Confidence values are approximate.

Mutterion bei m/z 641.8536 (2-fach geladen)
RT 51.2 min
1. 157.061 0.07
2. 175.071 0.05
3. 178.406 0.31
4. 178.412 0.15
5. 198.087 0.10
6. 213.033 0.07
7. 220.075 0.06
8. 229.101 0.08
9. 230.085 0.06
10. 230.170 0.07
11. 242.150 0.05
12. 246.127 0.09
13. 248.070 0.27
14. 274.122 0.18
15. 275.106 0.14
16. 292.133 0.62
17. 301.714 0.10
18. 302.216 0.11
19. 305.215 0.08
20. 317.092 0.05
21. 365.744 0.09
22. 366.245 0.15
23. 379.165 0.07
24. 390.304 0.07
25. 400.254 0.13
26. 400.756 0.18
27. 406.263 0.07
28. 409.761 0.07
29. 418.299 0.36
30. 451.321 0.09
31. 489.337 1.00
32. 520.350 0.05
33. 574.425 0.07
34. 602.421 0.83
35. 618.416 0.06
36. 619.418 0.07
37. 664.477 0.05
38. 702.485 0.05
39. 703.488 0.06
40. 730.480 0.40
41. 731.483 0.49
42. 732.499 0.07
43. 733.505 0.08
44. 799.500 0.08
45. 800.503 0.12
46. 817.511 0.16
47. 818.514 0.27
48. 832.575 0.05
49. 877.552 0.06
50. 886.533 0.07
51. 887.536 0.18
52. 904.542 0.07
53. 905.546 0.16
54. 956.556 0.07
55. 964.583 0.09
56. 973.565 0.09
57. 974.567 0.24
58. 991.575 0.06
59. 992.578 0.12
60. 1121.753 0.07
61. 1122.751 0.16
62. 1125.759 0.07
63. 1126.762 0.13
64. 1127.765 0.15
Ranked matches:
- [TMTpro]-LALQSSSC[Carbamidomethyl]L, 99%
Modifications: a TMTpro tag on the N-terminus and carbamidomethylation on C8
Molecular formula: C48[13C]7H96N12[15N]2O18S
Calculated monoisotopic mass: 1281.6923 Da
Bonds covered: 7 of 8
Protein: Nck-associated protein 1 (NCKAP1, Q9Y2A7)
Protein positions: 285-293
Species: Homo sapiens
Cleavage: one end was not made by the enzyme
Fragment matches: 157.061: int SS-H2O; 175.071: int SS; 220.075: int SC[Carbamidomethyl]-CO; 242.150: int LQ; 248.070: int SC[Carbamidomethyl]; 274.122: y_2-H2O; 292.133: y_2; 305.215: intact tag; 379.165: y_3; 390.304: a_1; 418.299: b_1; 489.337: b_2; 574.425: a_3; 602.421: b_3; 702.485: a_4; 730.480: b_4; 799.500: b_5-H2O; 817.511: b_5; 886.533: b_6-H2O; 904.542: b_6; 973.565: b_7-H2O; 991.575: b_7

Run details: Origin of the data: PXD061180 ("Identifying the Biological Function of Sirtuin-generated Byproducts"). Sampled organism(s): Homo sapiens. Sample details: strain: HCT116; material: cell lysate; extract: soluble fraction after 48-58 °C heat gradient; multiplexed treatments: water control, O-acetyl-ADP-ribose, ADP-ribose, nicotinamide, NAD, AMP (1 mM each). Cleaved with trypsin. MS2 spectra: HCD, acquired on Orbitrap Fusion Lumos.